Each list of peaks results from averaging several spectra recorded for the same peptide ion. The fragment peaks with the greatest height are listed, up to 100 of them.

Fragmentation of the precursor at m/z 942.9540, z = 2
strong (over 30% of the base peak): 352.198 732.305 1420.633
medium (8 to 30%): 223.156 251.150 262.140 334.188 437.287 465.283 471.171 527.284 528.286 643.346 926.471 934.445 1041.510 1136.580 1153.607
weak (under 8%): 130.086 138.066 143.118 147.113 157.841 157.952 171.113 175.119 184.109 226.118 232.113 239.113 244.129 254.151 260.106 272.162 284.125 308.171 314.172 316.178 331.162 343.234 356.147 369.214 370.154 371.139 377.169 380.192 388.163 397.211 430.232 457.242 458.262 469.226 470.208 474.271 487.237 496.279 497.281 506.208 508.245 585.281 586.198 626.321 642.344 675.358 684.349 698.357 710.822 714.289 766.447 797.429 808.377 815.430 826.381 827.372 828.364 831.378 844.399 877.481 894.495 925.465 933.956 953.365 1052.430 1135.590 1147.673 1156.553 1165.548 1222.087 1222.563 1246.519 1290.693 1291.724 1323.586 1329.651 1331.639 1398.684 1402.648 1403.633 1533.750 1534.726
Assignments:
147.113	y1
262.140	y2
377.169	y3
506.208	y4
732.305	y6
831.378	y7
1041.510	y9
1156.553	y10
1398.684	y13
260.106	b2
388.163	b3
487.237	b4
844.399	b8
1153.607	b11
130.086	y1-NH3
244.129	y2-H2O
714.289	y6-H2O
370.154	b3-H2O
371.139	b3-NH3
469.226	b4-H2O
470.208	b4-NH3
826.381	b8-H2O
827.372	b8-NH3
1135.590	b11-H2O
1136.580	b11-NH3
232.113	a2
933.956	precursor-H2O++
934.445	precursor-NH3++
356.147	internal PEE
471.171	internal PEEN(deam)
586.198	internal PEEN(deam)D
828.364	b8-NH3 isotope
Peptide candidates:
1) QMQVGGKDPLVPEEN(deam)DK	almost certain, 99%
Mods: deamidation on N15 | Chemical formula: C79H129N21O30S | Explained intensity: 29% | Bonds covered: 11 of 16 | From protein: DNA-directed RNA polymerase subunit omega (rpoZ, P0A800) | Organism: Escherichia coli

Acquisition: Sample organism: Escherichia coli. The fragmentation method was HCD.